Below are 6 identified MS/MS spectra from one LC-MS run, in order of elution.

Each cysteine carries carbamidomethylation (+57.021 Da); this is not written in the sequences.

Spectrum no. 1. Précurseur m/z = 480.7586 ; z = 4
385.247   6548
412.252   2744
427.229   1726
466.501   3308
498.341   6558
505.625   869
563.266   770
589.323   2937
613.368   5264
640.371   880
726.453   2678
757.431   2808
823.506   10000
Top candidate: GPDHPHEAQKPLDLPIR
Confidence: high, 90%
Also possible: none close
Modifications: none; Precursor error: +2.1 ppm; Organism: Arabidopsis thaliana
Peak identities:
385.247   6548 "?"
412.252   2744 "y7^2"
427.229   1726 "?"
466.501   3308 "y16^4"
498.341   6558 "y4"
505.625   869 "?"
563.266   770 "?"
589.323   2937 "y15^3"
613.368   5264 "y5"
640.371   880 "y11^2"
726.453   2678 "y6"
757.431   2808 "y13^2"
823.506   10000 "y7"

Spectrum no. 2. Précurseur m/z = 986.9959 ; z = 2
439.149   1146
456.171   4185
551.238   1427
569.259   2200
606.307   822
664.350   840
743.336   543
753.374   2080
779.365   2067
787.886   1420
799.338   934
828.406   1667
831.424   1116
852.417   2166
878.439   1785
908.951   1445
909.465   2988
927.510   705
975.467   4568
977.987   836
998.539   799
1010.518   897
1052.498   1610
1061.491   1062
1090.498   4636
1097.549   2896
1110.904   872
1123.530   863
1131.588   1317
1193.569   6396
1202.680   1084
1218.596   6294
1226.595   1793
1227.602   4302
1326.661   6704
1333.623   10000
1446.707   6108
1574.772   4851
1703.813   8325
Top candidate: GVLEQIDKDFGSFTNFR
Confidence: very high, 99%
Also possible: none close
Modifications: none; Precursor error: +4.2 ppm
Peak identities:
439.149   1146 "?"
456.171   4185 "?"
551.238   1427 "?"
569.259   2200 "?"
606.307   822 "?"
664.350   840 "?"
743.336   543 "?"
753.374   2080 "y6-H2O"
779.365   2067 "y13-NH3^2"
787.886   1420 "y13^2"
799.338   934 "?"
828.406   1667 "y7"
831.424   1116 "?"
852.417   2166 "y14^2"
878.439   1785 "?"
908.951   1445 "y15^2"
909.465   2988 "?"
927.510   705 "?"
975.467   4568 "y8"
977.987   836 "precursor-H2O^2"
998.539   799 "?"
1010.518   897 "?"
1052.498   1610 "?"
1061.491   1062 "?"
1090.498   4636 "y9"
1097.549   2896 "?"
1110.904   872 "?"
1123.530   863 "?"
1131.588   1317 "?"
1193.569   6396 "?"
1202.680   1084 "?"
1218.596   6294 "y10"
1226.595   1793 "?"
1227.602   4302 "?"
1326.661   6704 "?"
1333.623   10000 "y11"
1446.707   6108 "y12"
1574.772   4851 "y13"
1703.813   8325 "y14"

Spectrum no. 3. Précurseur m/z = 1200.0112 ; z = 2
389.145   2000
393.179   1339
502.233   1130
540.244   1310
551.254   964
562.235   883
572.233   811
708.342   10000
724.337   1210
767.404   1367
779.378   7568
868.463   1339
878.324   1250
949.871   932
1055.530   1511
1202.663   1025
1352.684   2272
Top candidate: [Gln->pyro-Glu]-QYNLDNM[Oxidation]M[Oxidation]DGFYIAPAFMDK
Confidence: high, 90%
Also possible: none close
Modifications: cyclisation to pyroglutamate on the N-terminus, oxidation on M7 and oxidation on M8; Precursor error: +5.1 ppm
Peak identities:
389.145   2000 "b3"
393.179   1339 "y3"
502.233   1130 "b4"
540.244   1310 "y4"
551.254   964 "?"
562.235   883 "int. PAFMD"
572.233   811 "?"
708.342   10000 "y6"
724.337   1210 "?"
767.404   1367 "?"
779.378   7568 "y7"
868.463   1339 "?"
878.324   1250 "b7"
949.871   932 "?"
1055.530   1511 "y9"
1202.663   1025 "?"
1352.684   2272 "?"

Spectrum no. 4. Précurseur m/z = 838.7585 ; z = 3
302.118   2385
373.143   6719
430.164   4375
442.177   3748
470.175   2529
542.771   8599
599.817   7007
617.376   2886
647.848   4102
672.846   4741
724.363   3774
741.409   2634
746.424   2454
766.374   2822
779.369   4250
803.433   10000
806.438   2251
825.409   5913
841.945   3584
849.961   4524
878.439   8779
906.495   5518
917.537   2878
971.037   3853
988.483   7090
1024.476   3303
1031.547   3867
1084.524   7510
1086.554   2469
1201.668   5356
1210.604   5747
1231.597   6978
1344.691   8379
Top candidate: [Gln->pyro-Glu]-QFNGGSELQLILDKYTGTGFQSK
Confidence: high, 90%
Also possible: none close
Modifications: cyclisation to pyroglutamate on the N-terminus; Precursor error: +3.9 ppm; Organism: Arabidopsis thaliana
Peak identities:
302.118   2385 "?"
373.143   6719 "b3"
430.164   4375 "b4"
442.177   3748 "?"
470.175   2529 "b5-NH3"
542.771   8599 "?"
599.817   7007 "?"
617.376   2886 "?"
647.848   4102 "?"
672.846   4741 "y12^2"
724.363   3774 "y7"
741.409   2634 "?"
746.424   2454 "?"
766.374   2822 "?"
779.369   4250 "?"
803.433   10000 "?"
806.438   2251 "?"
825.409   5913 "y8"
841.945   3584 "?"
849.961   4524 "y15^2"
878.439   8779 "?"
906.495   5518 "y16^2"
917.537   2878 "?"
971.037   3853 "y17^2"
988.483   7090 "y9"
1024.476   3303 "?"
1031.547   3867 "?"
1084.524   7510 "?"
1086.554   2469 "?"
1201.668   5356 "?"
1210.604   5747 "?"
1231.597   6978 "y11"
1344.691   8379 "y12"

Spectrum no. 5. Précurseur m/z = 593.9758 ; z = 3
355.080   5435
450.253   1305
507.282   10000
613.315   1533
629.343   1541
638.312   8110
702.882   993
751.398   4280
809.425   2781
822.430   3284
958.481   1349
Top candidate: LANQWLTMALMGGFAR
Confidence: high, 90%
Also possible: none close
Modifications: none; Precursor error: +5.4 ppm; Organism: Arabidopsis thaliana
Peak identities:
355.080   5435 "?"
450.253   1305 "y4"
507.282   10000 "?"
613.315   1533 "b5"
629.343   1541 "?"
638.312   8110 "y6"
702.882   993 "?"
751.398   4280 "y7"
809.425   2781 "b7-H2O"
822.430   3284 "y8"
958.481   1349 "b8"

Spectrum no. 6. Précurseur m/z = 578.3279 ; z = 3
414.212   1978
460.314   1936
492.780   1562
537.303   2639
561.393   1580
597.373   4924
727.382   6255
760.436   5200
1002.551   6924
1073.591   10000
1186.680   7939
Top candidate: AFQTVLAEIYHIISK
Confidence: high, 90%
Also possible: none close
Modifications: none; Precursor error: +3.4 ppm
Peak identities:
414.212   1978 "int. IYH"
460.314   1936 "y4"
492.780   1562 "y8-H2O^2"
537.303   2639 "y9^2"
561.393   1580 "?"
597.373   4924 "y5"
727.382   6255 "?"
760.436   5200 "y6"
1002.551   6924 "y8"
1073.591   10000 "y9"
1186.680   7939 "y10"

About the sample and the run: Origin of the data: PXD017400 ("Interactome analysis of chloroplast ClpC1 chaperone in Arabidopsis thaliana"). Sample: Arabidopsis thaliana. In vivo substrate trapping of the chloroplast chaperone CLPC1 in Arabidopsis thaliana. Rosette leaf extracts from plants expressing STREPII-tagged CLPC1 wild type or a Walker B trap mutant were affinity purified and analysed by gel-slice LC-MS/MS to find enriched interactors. The sample: material: rosette leaf, StrepTactin affinity eluate. The digestion used trypsin. Spectra from Q Exactive.